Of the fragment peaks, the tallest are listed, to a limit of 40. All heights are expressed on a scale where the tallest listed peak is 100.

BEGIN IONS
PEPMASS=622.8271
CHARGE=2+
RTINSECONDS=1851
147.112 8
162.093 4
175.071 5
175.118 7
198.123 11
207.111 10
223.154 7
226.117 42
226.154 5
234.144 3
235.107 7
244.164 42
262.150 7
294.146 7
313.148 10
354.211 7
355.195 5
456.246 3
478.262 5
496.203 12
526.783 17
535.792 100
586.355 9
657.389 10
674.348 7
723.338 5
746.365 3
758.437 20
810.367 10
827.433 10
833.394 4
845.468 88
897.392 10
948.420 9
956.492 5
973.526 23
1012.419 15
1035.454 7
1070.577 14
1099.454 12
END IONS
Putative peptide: SSPQSTATLQPK, 99%
Precursor mass error: -0.9 ppm | Matched intensity: 73% | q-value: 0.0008 | Order not fixed by the main ion series: T8-Q10
Peaks accounted for: [(147.112, "y1"), (175.071, "b2"), (198.123, "int. PQ-CO"), (226.117, "int. PQ"), (226.154, "y2-H2O"), (244.164, "y2"), (313.148, "int. SPQ"), (354.211, "y3-H2O"), (355.195, "y3-NH3"), (478.262, "y9-H2O^2"), (526.783, "y10-H2O^2"), (535.792, "y10^2"), (586.355, "y5"), (657.389, "y6"), (758.437, "y7"), (845.468, "y8"), (956.492, "y9-NH3"), (973.526, "y9"), (1070.577, "y10")]
Probable second peptide in the scan: FSDSSVQSDM[Oxidation]K/2 at m/z 623.77, with b2 235.107, y2 294.146, y4 496.203, y7 810.367, y8 897.392, y9 1012.419, y10 1099.454

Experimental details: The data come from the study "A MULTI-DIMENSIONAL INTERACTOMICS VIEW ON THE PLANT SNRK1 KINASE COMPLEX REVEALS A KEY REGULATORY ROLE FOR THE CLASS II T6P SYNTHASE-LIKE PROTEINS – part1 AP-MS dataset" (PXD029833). The sample was prepared from Arabidopsis thaliana. The protease here was trypsin.